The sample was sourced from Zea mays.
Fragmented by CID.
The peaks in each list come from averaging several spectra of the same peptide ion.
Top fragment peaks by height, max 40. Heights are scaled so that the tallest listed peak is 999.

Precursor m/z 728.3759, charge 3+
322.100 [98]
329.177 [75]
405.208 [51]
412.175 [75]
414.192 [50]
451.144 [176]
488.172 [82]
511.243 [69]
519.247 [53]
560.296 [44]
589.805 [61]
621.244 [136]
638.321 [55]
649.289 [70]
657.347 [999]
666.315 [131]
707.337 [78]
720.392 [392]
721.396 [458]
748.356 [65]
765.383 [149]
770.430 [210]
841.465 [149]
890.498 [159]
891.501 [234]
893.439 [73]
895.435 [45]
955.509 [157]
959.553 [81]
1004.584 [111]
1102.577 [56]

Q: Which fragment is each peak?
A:
y5+ 560.296
y6+ +P 657.347
y6++ 329.177
y7+ +L 770.430
y8+ +A 841.465
y9+ +N 955.509
y10+ +F 1102.577
b3+ +YLQ 405.208
b4+ +N 519.247
b5+ +F 666.315
b6+ +V 765.383
b7+ +Q 893.439
b5-NH3+ 649.289
b6-NH3+ 748.356
a5+ 638.321
internal PADQ 412.175
internal ADQV 414.192
internal PADQV 511.243

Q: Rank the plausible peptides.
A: YLQNFVQSTFNALPADQVK
Estimated probability: 0.99